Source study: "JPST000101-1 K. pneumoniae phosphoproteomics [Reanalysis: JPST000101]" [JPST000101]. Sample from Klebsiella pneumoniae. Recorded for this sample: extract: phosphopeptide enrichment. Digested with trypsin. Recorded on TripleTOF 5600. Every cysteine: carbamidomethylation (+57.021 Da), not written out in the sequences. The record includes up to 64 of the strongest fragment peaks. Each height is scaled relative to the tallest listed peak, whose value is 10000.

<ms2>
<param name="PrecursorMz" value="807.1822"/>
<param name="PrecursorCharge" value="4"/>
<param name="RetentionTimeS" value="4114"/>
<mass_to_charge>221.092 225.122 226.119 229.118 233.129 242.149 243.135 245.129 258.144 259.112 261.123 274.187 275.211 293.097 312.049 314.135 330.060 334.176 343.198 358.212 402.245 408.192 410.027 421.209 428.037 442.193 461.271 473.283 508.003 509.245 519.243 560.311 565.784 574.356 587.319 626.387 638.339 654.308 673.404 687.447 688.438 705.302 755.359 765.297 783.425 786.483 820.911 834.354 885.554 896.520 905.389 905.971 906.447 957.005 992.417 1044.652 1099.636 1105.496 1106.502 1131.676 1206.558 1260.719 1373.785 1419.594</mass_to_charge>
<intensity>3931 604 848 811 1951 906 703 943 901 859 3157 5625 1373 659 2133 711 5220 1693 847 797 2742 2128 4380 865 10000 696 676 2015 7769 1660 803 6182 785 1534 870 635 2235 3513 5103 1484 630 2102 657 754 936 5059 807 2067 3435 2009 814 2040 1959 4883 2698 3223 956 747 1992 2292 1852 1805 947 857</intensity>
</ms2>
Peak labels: b2 (221.092), y2 (275.211), b3 (334.176), b4 (421.209), y4 (461.271), y5 (574.356), y9 (1044.652), y10 (1131.676), y11 (1260.719)
ID: GYLSPYFINKPDTGAVELESPFILLADKK (prob. 0.90)
Molecular formula: C152H233N33O44; Matched intensity: 13%; Bond coverage: 9 of 28; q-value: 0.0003; Neutral mass: 3224.700 Da; Order not shown by the fragments: G1-Y2, P5-L18, P21-L24, A26-D27